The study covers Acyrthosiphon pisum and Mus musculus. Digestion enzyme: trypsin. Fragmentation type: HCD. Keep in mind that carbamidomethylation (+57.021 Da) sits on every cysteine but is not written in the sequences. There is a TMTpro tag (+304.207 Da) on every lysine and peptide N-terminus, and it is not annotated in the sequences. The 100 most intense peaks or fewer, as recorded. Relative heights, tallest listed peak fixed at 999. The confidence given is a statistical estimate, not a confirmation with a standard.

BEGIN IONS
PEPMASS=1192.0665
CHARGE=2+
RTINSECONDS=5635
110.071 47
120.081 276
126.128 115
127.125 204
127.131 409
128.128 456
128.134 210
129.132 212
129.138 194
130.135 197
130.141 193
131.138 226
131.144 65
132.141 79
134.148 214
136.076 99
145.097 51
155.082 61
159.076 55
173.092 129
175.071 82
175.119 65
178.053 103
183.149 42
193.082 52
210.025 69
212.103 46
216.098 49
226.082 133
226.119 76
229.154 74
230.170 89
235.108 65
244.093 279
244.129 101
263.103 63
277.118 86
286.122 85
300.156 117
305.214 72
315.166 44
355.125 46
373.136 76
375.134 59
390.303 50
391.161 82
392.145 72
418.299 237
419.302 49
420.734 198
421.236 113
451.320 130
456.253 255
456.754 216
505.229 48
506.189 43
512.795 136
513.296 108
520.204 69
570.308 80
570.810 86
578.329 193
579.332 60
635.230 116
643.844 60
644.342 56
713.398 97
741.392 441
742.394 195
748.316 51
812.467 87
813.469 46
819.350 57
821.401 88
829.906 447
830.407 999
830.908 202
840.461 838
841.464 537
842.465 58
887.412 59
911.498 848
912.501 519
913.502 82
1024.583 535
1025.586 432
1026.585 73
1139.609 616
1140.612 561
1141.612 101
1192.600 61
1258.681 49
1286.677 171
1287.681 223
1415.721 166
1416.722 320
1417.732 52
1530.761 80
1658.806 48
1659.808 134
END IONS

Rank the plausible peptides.
LCYVALDFENEMATAASSS
Estimated probability: 0.99

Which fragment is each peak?
b5: 911.498
b4: 840.461
b7: 1139.609
b7 isotope: 1140.612
b4 isotope: 841.464
b6: 1024.583
b5 isotope: 912.501
tag reporter: 128.128
b3: 741.392
b6 isotope: 1025.586
tag reporter: 127.131
int EN: 244.093
imm(F): 120.081
b1: 418.299
tag reporter: 131.138
b8 isotope: 1287.681
tag reporter: 134.148
tag reporter: 129.132
tag reporter: 128.134
tag reporter: 127.125
tag reporter: 130.135
b3 isotope: 742.394
tag reporter: 129.138
tag reporter: 130.141
b2: 578.329
b8: 1286.677
b9: 1415.721
int EN-H2O: 226.082
int AT: 173.092
int ALD: 300.156
tag reporter: 126.128
int ATA: 244.129
b7 2nd isotope: 1141.612
imm(Y): 136.076
a3: 713.398
a4: 812.467
int FE: 277.118
int FEN: 391.161
y2-H2O: 175.071
b5 2nd isotope: 913.502
tag reporter: 132.141
int ATA-H2O: 226.119
int ENE: 373.136
b6 2nd isotope: 1026.585
tag ion: 305.214
int DFE: 392.145
int FENE: 520.204
tag reporter: 131.144
int DF-CO: 235.108
int DF: 263.103
int AT-H2O: 155.082
b2 isotope: 579.332
int NEM: 375.134
b4 2nd isotope: 842.465
int AS: 159.076
y2: 193.082
int AT-CO: 145.097
a1: 390.303
b1 isotope: 419.302
int EN-CO: 216.098
a8: 1258.681
y6-H2O: 505.229
b11: 1658.806
a4 isotope: 813.469
int ENE-H2O: 355.125
int ATAA: 315.166
int DFEN: 506.189

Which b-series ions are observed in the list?
b1, b2, b3, b4, b5, b6, b7, b8, b9 and b11.

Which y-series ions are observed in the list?
y2.